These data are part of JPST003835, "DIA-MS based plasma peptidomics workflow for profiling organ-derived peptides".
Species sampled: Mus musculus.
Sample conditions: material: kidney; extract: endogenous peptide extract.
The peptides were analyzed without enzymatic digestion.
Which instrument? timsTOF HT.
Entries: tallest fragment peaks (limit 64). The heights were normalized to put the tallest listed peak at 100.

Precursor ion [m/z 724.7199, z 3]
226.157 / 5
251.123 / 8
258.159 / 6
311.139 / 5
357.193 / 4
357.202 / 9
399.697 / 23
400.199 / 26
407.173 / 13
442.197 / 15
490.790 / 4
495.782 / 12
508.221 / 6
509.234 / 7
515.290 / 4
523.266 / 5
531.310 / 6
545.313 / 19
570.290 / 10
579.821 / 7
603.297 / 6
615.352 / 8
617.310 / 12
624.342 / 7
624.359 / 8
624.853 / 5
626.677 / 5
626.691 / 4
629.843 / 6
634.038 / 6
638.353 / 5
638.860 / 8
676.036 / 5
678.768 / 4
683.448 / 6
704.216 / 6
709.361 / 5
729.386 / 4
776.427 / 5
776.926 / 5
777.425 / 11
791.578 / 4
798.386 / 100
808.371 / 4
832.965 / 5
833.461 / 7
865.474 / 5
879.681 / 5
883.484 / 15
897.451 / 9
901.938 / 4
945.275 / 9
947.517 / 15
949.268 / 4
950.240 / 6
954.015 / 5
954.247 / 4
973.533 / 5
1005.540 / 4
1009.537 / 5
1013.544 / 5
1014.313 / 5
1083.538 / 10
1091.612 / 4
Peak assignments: y3 +PYY (442.20), y4 +K (570.29), y6 +PM (798.39), y6(2+) (399.70), y7 +V (897.45), y8 +W (1083.54), y12(2+) (776.43), y13(2+) +L (832.97), y14(2+) +T (883.48), y15(2+) +Q (947.52), b3 +MFQ (407.17), b4 +T (508.22), b8(2+) (495.78), b9(2+) +V (545.31), b10(2+) +W (638.35), b5-H2O (603.30), b8-NH3 (973.53), b10-NH3(2+) (629.84), a2 (251.12), internal-KP (226.16), internal-PMK (357.19), internal-PMKPY (617.31), b10(2+) M+1 (638.86), y12(2+) M+1 (776.93), y13(2+) M+1 (833.46)
Match: MFQTLIQKVWVPMKPYY, probability 0.99
PTMs: none; Monoisotopic mass: 2171.1312 Da; Cleavages seen: 10 of 16; From protein: ATP synthase F(0) complex subunit j, mitochondrial (Atp5mj, P56379); Residues: 1-17; Taxon: Mus musculus